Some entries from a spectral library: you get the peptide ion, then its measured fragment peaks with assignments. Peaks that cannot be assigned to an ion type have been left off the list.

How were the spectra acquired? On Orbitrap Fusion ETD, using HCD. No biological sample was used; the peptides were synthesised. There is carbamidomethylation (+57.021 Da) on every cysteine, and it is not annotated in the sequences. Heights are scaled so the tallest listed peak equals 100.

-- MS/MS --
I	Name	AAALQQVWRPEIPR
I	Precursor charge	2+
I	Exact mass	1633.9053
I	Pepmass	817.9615
|ProductMz|RA (%)|Ion|
|---|---|---|
|143.081|7|b2|
|175.119|36|y1|
|214.119|39|b3|
|255.145|39|y2-NH3|
|257.124|6|internal QQ|
|272.172|49|y2|
|299.207|14|a4|
|327.202|18|b4|
|385.256|100|y3|
|455.263|7|b5|
|583.317|7|b6|
|611.350|76|y5|
|746.923|7|y12++|
|750.427|19|y6-NH3|
|808.963|28|precursor-H2O++|
|809.456|54|precursor-NH3++|
|936.502|46|y7-NH3|
|1024.573|44|b9|
|1035.570|24|y8-NH3|
|1163.626|30|y9-NH3|
|1250.667|94|b11|
|1363.738|38|b12|
Posterior probability: 99%

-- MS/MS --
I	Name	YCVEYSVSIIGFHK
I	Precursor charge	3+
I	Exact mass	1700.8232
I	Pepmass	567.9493
|ProductMz|RA (%)|Ion|
|---|---|---|
|110.071|9|imm H|
|120.081|19|imm F|
|129.102|17|y1-H2O|
|136.076|100|imm Y|
|147.113|16|y1|
|173.128|19|internal SI-CO|
|201.124|22|internal SI|
|229.119|23|internal VE|
|232.111|14|internal CV-CO|
|251.103|9|internal YS|
|260.107|9|internal CV|
|266.160|12|y2-H2O|
|284.171|27|y2|
|296.105|12|a2|
|301.177|10|y5++|
|324.102|38|b2|
|389.149|14|internal CVE|
|401.236|11|y7++|
|423.170|11|b3|
|455.241|8|internal IGFH|
|488.262|72|y4|
|552.212|19|b4|
|575.820|12|y10++|
|601.346|86|y5|
|689.872|14|y12++|
|690.379|16|y12++ isotope|
|714.431|29|y6|
|784.299|15|b6-H2O|
|801.464|88|y7|
|802.308|12|b6|
|900.528|14|y8|
|987.559|24|y9|
|1150.621|14|y10|
Posterior probability: 99%

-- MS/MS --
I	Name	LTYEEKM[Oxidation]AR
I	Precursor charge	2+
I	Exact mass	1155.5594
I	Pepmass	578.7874
|ProductMz|RA (%)|Ion|
|---|---|---|
|136.076|32|imm Y|
|175.119|7|y1|
|187.144|34|a2|
|197.128|6|b2-H2O|
|215.139|31|b2|
|237.123|10|internal TY-CO|
|246.155|5|y2|
|265.118|12|internal TY|
|293.113|11|internal YE|
|325.667|5|y5++|
|360.191|15|b3-H2O|
|381.185|8|y6-H2O++|
|390.189|8|y6++|
|393.192|11|y3|
|439.721|26|y7-CH4SO++|
|471.721|100|y7++|
|490.246|22|y8-CH4SO++|
|507.247|4|b4|
|513.239|10|y8-H2O++|
|521.287|19|y4|
|522.244|87|y8++|
|546.787|78|precursor-CH4SO++|
|569.783|29|precursor-H2O++|
|586.332|13|y5-CH4SO|
|650.328|34|y5|
|715.372|19|y6-CH4SO|
|779.372|41|y6|
|878.435|31|y7-CH4SO|
|942.435|58|y7|
|979.482|6|y8-CH4SO|
|1043.477|9|y8|
Posterior probability: 99%